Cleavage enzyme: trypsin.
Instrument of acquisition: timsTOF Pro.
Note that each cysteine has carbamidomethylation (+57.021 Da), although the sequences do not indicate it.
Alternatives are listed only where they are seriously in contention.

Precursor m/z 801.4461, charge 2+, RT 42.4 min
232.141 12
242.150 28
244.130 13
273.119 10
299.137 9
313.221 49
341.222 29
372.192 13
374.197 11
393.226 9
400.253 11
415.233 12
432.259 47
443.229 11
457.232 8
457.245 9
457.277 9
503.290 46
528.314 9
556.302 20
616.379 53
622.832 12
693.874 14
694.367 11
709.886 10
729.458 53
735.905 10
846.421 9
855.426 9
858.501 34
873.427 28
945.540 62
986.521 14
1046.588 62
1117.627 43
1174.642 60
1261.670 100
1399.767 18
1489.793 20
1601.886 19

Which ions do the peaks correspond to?
232.14 -> y2 | 432.26 -> y4 | 503.29 -> y5 | 616.38 -> y6 | 729.46 -> y7 | 858.50 -> y8 | 945.54 -> y9 | 1046.59 -> y10 | 1117.63 -> y11 | 1174.64 -> y12 | 1261.67 -> y13 | 242.15 -> b3 | 341.22 -> b4 | 556.30 -> b7 | 873.43 -> b10 | 986.52 -> b11 | 415.23 -> y4-NH3 | 622.83 -> y13-NH3²⁺ | 1399.77 -> y15-H2O | 735.91 -> y16-H2O²⁺ | 855.43 -> b10-H2O | 313.22 -> a4 | 528.31 -> a7 | 1601.89 -> precursor | 244.13 -> GVS internal

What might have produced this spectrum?
- IAGVSGATSELLASIGR - 99%

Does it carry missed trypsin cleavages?
No.